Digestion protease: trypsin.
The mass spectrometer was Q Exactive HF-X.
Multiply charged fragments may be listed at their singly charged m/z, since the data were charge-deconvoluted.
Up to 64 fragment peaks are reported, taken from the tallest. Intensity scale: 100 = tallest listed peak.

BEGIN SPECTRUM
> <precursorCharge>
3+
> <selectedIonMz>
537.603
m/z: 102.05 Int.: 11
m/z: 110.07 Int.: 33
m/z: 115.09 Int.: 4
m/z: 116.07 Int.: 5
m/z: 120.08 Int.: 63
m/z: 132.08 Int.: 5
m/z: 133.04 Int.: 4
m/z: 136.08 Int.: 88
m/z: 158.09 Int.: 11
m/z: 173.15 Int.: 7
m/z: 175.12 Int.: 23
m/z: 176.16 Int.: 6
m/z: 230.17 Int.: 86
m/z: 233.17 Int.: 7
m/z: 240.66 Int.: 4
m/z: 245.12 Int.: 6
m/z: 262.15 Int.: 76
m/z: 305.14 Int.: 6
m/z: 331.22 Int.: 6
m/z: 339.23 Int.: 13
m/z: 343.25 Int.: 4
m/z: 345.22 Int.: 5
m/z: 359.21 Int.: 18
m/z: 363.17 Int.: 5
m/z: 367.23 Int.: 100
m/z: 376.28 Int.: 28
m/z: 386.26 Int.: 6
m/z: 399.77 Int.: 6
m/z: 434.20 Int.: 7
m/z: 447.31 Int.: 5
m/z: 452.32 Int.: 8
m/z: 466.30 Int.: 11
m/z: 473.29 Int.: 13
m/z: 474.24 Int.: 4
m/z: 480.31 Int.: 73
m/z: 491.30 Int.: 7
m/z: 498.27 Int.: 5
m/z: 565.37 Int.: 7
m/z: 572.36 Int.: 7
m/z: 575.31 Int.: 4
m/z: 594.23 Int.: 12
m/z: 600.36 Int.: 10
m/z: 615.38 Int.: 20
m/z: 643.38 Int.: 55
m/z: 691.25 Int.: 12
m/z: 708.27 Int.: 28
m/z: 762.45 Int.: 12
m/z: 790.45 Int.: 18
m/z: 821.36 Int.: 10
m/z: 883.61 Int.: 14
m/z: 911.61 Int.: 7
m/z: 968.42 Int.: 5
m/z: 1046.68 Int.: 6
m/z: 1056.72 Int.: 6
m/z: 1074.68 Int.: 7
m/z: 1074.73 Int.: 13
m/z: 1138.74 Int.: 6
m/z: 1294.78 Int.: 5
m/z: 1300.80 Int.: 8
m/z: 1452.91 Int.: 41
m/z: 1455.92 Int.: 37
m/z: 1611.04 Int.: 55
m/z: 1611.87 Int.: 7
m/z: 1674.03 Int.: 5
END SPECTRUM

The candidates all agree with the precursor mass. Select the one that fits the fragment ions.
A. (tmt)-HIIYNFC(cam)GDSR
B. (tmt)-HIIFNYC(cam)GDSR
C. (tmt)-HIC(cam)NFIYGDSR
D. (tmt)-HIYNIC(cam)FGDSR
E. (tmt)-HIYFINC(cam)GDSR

Result: E, (tmt)-HIYFINC(cam)GDSR. Count the b and y ions that match: 7 for A, 7 for B, 6 for C, 8 for D and 12 for E.

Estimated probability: 0.99
Marked peaks: 110.07 -> immonium H, 120.08 -> immonium F, 133.04 -> immonium C(cam), 136.08 -> immonium Y, 158.09 -> y1-NH3, 175.12 -> y1, 230.17 -> whole tag, 240.66 -> b2^2+, 245.12 -> y2-NH3, 262.15 -> y2, 339.23 -> a1, 367.23 -> b1, 434.20 -> y4, 452.32 -> a2, 480.31 -> b2, 594.23 -> y5, 615.38 -> a3, 643.38 -> b3, 691.25 -> y6-NH3, 708.27 -> y6, 762.45 -> a4, 790.45 -> b4, 821.36 -> y7, 968.42 -> y8